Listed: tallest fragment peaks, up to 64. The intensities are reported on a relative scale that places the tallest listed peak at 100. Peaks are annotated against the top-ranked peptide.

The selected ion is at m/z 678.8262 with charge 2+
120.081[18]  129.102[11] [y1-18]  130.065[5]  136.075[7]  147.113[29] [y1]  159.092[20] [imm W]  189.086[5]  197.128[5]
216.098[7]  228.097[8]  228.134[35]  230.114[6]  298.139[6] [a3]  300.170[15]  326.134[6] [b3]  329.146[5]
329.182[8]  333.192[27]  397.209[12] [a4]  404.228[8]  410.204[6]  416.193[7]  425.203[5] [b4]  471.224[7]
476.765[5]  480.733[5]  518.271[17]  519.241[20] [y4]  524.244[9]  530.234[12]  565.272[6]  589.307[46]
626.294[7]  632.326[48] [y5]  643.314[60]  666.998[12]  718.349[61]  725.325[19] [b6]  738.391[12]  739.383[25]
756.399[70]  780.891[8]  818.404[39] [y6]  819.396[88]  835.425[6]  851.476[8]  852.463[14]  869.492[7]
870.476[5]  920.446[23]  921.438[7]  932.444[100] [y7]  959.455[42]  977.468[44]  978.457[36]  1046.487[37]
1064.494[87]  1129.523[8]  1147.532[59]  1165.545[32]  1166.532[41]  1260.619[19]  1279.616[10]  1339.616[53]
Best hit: [Gln->pyro-Glu]-QDVVNWLNEEK, near certain
Molecular formula: C60H89N15O21
Intensity explained: 21%
Bond coverage: 6 of 10
Protein: Serine/threonine-protein phosphatase 6 regulatory subunit 1 (PPP6R1, Q9UPN7)
Location: 180-190
Observed mass: 1355.638 Da
Residues the ladder does not order: Q1-V3, N8-E10

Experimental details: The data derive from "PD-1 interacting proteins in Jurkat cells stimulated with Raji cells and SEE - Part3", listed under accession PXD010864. Organism(s): Homo sapiens. Experimental condition: strain: Jurkat T cells with Raji B cells; material: cell lysate; extract: Strep-Tactin affinity purification of PD-1 complexes. Cleavage enzyme: trypsin. Instrument | Orbitrap Fusion Lumos. Fragments with a clear isotope pattern were recalculated as singly charged ions.